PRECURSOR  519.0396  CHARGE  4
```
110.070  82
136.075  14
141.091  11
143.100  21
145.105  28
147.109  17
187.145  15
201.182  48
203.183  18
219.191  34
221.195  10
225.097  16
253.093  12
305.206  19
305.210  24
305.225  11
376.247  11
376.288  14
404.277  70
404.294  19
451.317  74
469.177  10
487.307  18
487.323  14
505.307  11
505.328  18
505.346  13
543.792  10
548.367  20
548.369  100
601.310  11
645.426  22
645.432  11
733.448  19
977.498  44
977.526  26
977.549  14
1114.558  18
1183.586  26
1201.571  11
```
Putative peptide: (+304.21)-VTIDEDHSLNPPK(+304.21)
Confidence: near certain
PTMs: an iTRAQ 8-plex tag on the N-terminus and an iTRAQ 8-plex tag on K13
Elemental formula: C77[13C]14H149N23[15N]2O29
Matched intensity: 57%
Backbone bonds with an ion: 9 of 12
From protein: Probable glucan 1,3-alpha-glucosidase (Ahy_A08g040975, A0A445C184)
Residues: 97-109
Species: Arachis hypogaea
Measured neutral mass: 2072.129 Da
Identified fragments: y1 451.317, y2 548.369, y3 645.426, b1 404.277, b2 505.328, b4 733.448, b6 977.498, b7 1114.558, b8 2+ 601.310, b2-H2O 487.323, b8-H2O 1183.586, a1 376.288, internal HS 225.097, internal DH 253.093, immonium H 110.070, tag ion 305.210

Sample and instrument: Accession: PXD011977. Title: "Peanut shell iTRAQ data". Biological source: Arachis hypogaea. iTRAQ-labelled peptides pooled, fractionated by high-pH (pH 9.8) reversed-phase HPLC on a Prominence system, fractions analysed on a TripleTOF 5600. Proteolysis was carried out with trypsin. These spectra were measured on TripleTOF 5600.